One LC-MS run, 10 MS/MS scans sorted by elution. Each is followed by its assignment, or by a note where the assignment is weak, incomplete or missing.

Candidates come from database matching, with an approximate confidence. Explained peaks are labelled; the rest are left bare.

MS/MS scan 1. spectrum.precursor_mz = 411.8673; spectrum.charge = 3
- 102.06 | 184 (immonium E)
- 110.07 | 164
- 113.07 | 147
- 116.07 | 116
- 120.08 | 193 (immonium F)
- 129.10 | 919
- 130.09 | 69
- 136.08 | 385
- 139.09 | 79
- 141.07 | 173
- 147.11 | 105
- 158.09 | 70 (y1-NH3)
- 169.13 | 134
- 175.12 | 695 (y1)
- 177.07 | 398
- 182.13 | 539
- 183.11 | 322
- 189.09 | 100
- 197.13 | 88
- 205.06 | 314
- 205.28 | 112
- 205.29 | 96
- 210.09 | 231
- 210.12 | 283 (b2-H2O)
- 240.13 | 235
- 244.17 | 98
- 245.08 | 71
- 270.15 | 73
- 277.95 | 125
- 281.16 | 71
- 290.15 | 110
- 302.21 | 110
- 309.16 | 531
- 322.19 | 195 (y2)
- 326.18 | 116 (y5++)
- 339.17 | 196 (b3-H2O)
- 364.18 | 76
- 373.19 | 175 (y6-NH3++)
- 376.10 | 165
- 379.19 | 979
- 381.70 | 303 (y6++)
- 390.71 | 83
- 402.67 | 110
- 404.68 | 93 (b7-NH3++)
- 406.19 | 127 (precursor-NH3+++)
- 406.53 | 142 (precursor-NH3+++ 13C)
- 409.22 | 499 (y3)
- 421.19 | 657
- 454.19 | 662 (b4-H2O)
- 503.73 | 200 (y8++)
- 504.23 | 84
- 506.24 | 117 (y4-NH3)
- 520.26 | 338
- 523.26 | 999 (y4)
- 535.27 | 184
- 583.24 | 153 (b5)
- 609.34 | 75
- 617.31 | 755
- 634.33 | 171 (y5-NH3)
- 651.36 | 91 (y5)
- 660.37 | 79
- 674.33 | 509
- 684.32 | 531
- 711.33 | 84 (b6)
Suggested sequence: QVEDE(-18.01)KNSFR
Probability correct: 45%
Not ruled out: QVED(-18.01)EKNSFR (confidence 25%); QVE(-18.01)DEKNSFR (confidence 15%)
The peaks do not settle the modification site.

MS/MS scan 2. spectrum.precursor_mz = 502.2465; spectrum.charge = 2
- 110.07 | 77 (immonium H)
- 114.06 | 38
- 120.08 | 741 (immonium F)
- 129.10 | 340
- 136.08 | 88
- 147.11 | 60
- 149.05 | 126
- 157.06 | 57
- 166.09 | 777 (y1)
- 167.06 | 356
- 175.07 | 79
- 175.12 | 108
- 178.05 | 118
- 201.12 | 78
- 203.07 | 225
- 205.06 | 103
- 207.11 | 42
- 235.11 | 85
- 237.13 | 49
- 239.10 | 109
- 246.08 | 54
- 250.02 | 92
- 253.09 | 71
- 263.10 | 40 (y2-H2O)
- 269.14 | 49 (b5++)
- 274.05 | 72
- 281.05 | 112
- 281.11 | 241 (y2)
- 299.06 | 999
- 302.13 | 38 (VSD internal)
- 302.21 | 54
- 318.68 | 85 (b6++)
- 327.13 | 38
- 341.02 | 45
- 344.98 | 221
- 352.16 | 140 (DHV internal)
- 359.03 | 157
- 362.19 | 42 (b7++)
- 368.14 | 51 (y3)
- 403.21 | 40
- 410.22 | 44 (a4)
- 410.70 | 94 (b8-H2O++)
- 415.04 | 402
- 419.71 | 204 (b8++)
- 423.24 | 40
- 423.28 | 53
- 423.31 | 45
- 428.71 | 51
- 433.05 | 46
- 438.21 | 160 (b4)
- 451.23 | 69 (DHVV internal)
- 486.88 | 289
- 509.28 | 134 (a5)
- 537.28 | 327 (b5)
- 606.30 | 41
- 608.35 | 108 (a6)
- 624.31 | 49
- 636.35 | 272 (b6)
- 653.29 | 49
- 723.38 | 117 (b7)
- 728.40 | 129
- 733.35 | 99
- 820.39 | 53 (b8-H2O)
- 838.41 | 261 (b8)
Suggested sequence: GKDHVVSDF
Probability correct: 95%
Not ruled out: -

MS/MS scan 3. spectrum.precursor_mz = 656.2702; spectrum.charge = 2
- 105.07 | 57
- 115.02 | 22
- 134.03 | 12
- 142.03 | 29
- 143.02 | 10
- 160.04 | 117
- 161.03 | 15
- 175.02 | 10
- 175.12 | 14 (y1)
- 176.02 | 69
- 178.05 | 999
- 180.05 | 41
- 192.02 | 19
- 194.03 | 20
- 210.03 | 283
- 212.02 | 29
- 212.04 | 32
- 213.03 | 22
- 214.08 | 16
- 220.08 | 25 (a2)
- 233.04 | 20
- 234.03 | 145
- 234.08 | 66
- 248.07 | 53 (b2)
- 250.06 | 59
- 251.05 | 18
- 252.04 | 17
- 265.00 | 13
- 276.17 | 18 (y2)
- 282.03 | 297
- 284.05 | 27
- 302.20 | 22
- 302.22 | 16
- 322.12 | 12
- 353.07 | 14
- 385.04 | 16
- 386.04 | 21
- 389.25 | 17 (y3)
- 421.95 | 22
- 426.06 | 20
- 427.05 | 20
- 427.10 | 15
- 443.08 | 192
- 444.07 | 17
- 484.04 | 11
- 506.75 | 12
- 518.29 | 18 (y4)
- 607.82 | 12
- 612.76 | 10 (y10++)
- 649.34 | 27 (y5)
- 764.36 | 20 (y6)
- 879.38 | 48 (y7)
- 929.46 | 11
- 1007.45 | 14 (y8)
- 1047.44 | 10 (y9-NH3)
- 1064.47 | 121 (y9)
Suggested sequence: SC(+57.02)GQDDMEITR
Probability correct: 90%
Not ruled out: -

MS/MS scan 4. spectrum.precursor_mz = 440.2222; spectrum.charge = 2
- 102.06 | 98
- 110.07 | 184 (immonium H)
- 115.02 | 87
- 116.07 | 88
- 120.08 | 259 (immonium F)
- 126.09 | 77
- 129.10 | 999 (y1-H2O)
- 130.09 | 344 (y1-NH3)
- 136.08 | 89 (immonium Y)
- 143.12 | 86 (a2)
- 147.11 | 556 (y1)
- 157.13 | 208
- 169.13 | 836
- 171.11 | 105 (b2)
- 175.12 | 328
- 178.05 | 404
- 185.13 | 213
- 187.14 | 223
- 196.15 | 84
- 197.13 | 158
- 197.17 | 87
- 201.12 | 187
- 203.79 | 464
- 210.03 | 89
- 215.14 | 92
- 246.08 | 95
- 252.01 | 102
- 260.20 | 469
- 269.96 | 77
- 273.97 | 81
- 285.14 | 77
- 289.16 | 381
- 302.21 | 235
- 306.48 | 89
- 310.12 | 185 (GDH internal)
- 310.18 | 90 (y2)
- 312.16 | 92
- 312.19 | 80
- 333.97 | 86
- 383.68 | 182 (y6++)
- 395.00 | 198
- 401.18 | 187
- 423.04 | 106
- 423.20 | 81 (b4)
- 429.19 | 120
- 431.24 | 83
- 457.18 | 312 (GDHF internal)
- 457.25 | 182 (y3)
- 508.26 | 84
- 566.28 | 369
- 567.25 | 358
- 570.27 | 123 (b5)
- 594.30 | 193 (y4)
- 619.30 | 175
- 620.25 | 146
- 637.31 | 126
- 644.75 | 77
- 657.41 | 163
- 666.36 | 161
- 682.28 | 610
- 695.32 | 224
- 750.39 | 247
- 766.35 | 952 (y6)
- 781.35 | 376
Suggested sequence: IGDHFYK
Probability correct: 99%
Not ruled out: -

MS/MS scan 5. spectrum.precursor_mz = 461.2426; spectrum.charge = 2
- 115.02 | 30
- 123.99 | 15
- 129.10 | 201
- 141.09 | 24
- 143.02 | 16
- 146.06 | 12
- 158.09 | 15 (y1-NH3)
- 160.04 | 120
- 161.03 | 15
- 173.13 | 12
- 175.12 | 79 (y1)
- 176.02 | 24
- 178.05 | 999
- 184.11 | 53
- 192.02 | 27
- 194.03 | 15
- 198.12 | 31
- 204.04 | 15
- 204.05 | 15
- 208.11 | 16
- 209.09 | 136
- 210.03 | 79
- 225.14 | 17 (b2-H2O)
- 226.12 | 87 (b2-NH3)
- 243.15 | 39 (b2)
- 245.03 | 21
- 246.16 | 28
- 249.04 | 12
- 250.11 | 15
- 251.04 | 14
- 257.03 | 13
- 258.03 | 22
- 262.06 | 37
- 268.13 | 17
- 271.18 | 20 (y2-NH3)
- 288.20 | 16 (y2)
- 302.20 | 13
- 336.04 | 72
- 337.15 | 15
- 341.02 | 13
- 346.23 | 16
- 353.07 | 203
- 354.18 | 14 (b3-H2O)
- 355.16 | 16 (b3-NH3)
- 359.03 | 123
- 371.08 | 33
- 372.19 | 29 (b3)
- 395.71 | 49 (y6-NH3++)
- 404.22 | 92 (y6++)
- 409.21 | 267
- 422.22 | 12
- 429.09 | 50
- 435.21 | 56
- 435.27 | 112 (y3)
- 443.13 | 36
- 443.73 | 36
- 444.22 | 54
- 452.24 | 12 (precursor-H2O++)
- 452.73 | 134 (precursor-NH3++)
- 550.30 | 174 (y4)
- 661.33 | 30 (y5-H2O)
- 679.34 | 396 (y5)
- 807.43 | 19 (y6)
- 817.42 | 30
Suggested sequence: NKEDFLR
Probability correct: 99%
Not ruled out: -

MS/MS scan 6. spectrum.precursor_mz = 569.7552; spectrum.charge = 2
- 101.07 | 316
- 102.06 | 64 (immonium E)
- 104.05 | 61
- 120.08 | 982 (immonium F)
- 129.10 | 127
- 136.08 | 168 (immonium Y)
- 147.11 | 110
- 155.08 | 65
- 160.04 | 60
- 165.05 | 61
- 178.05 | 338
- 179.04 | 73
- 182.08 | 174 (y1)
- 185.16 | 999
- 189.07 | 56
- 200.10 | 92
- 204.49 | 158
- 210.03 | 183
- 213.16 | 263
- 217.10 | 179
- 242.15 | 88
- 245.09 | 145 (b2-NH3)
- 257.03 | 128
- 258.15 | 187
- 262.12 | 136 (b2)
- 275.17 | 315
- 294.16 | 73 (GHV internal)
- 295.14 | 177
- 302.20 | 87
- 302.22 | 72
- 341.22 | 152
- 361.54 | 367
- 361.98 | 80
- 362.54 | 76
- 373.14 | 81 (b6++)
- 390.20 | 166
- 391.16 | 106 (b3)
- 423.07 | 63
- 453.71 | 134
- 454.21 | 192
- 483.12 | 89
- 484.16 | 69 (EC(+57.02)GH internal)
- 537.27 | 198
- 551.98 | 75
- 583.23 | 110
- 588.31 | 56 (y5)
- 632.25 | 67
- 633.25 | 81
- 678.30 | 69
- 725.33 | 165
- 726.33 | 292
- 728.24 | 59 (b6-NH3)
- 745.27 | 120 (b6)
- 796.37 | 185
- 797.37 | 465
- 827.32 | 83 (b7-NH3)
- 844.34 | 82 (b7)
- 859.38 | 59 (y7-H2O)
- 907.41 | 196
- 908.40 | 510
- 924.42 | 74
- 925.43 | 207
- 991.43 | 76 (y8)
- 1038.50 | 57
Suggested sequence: FNEC(+57.02)GHVLY
Probability correct: 95%
Not ruled out: -

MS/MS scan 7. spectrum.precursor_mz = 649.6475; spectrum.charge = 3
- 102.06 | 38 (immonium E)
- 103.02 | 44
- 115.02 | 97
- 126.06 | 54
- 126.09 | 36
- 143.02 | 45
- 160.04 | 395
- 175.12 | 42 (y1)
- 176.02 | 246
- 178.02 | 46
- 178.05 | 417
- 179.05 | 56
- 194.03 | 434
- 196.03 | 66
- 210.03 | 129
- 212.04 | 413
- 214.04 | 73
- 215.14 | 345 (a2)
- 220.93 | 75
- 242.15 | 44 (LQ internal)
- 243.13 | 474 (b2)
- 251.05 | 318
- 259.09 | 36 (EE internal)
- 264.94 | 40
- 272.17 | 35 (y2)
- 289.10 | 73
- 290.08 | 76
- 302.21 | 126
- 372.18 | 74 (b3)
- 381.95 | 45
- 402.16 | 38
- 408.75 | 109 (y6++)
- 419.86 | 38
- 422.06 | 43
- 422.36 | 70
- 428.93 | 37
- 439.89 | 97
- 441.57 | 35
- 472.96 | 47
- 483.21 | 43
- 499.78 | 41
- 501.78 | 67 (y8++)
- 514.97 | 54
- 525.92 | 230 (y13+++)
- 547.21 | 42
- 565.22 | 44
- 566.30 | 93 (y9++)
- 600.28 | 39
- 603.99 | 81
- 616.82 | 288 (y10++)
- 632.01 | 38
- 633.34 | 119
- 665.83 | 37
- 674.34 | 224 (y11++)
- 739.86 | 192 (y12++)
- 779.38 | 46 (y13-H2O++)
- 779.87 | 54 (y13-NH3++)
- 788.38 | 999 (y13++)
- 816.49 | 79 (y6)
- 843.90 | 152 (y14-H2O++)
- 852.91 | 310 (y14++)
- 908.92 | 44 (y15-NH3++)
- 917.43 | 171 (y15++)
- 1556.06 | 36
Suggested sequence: LEEPMDTEADLQFRPR
Probability correct: 99%
Not ruled out: -

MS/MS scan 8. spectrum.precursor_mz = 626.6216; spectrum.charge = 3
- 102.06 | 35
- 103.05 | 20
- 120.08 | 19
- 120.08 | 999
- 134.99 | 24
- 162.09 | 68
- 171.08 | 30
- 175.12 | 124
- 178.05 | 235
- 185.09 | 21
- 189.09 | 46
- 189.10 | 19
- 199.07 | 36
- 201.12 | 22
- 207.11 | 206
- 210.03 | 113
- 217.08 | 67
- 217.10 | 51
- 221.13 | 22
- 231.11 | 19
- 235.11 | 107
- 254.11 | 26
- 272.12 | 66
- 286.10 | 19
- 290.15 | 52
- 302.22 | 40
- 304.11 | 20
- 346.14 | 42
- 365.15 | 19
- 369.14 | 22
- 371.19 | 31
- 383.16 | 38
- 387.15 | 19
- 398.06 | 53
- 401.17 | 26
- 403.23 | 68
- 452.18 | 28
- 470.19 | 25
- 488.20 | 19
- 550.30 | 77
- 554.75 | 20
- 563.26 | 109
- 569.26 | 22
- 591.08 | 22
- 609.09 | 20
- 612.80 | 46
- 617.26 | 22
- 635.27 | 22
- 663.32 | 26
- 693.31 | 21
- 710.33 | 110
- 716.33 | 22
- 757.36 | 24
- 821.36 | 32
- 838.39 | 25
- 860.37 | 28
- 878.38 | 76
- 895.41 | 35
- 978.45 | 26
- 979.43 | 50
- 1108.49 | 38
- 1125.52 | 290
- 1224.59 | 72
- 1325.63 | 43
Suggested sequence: unidentified

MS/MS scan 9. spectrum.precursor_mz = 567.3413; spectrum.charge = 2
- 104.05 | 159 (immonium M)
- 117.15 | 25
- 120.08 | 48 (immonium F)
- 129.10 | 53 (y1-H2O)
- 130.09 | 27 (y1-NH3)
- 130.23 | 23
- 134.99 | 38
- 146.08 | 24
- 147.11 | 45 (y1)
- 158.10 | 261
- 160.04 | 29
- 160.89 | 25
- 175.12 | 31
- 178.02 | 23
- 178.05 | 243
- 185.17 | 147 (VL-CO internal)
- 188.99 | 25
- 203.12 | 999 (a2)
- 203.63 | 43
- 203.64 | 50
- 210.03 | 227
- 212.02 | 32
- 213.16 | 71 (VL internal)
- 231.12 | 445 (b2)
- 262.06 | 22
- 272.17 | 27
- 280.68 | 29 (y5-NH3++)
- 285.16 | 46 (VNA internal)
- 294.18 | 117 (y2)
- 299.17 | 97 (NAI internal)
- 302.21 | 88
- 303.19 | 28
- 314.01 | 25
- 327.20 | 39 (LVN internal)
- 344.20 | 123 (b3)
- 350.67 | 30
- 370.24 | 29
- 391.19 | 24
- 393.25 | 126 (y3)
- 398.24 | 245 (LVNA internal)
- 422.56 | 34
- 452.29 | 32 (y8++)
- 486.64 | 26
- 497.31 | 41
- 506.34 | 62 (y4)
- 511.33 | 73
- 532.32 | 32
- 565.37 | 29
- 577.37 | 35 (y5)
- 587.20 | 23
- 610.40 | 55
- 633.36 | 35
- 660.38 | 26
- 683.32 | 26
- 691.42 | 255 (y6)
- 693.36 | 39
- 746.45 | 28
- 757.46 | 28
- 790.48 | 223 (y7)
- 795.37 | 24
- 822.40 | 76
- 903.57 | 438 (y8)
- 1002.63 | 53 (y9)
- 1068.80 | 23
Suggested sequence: MVLVNAIVFK
Probability correct: 99%
Not ruled out: -

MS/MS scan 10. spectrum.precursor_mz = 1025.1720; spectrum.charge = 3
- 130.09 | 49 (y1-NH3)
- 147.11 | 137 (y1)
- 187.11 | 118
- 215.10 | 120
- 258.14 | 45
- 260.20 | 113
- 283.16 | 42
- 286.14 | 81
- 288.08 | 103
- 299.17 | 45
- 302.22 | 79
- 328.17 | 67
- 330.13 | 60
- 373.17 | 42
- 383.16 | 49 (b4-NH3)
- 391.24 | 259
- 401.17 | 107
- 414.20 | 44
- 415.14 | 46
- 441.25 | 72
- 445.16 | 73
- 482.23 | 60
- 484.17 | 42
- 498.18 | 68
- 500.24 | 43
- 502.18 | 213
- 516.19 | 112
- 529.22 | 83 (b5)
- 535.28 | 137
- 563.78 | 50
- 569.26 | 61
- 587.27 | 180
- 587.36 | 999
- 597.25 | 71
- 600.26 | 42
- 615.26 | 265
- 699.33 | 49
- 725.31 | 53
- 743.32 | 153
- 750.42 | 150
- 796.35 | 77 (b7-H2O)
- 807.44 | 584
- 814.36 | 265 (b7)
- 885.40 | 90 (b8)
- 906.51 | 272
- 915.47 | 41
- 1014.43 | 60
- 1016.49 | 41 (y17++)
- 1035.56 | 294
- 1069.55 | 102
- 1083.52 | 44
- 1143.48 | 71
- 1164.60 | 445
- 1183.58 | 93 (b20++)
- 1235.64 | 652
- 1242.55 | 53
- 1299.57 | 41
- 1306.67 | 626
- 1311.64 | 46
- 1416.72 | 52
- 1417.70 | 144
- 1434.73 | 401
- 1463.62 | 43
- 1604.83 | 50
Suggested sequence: QAAEEVWARVAMNRQLLDHM(+15.99)DSWTAK via the M+1 peak
Probability correct: 30%
Not ruled out: QAAEEVWARVAM(+15.99)NRQLLDHMDSWTAK via the M+1 peak (confidence 25%)
The peaks do not settle the modification site.

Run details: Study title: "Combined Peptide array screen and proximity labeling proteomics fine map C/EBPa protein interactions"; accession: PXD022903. Material from Homo sapiens was analysed. Sample conditions: strain: NB4; material: cells; extract: neutravidin pulldown of biotinylated proteins; method: BioID, label-free DDA, Q Exactive HF-X. The peptides result from digestion with trypsin. The fragmentation method was HCD.